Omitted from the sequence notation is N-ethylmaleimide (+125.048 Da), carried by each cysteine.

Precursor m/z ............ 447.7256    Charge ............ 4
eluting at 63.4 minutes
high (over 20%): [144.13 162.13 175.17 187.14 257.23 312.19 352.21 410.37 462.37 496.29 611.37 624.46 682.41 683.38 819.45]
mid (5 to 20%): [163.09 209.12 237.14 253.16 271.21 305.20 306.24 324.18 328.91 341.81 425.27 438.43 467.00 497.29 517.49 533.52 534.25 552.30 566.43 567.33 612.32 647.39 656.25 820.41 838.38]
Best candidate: (+42.01)-FDVHDVTLHADAIHR
ID confidence: 80%
Precursor neutral mass: 1786.873 Da
Assignments: 162.13 [a1], 682.41 [y6], 410.37 [y7++], 611.37 [y5], 462.37 [y12+++], 496.29 [y4], 175.17 [y1], 312.19 [y2], 624.46 [y11++], 683.38 [y6 iso1], 819.45 [y7], 467.00 [y8++], 271.21 [b4++], 305.20 [b2], 517.49 [y9++], 328.91 [b5++], 838.38 [b7-H2O], 425.27 [y3], 612.32 [y5 iso1], 820.41 [y7 iso1], 497.29 [y4 iso1], 341.81 [y6++], 656.25 [b5]

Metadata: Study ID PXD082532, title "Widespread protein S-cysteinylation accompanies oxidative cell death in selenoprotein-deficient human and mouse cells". The study's record names Homo sapiens and Mus musculus. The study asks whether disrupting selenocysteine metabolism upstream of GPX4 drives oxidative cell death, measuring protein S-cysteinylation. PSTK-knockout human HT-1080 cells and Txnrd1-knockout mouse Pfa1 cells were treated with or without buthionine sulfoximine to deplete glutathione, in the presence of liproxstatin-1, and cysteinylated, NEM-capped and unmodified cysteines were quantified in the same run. Sample conditions: extract: in-gel tryptic digest. Proteolysis was carried out with trypsin. Which instrument and fragmentation? Orbitrap Fusion Lumos and HCD. Fragment m/z values are accurate only to about 0.5.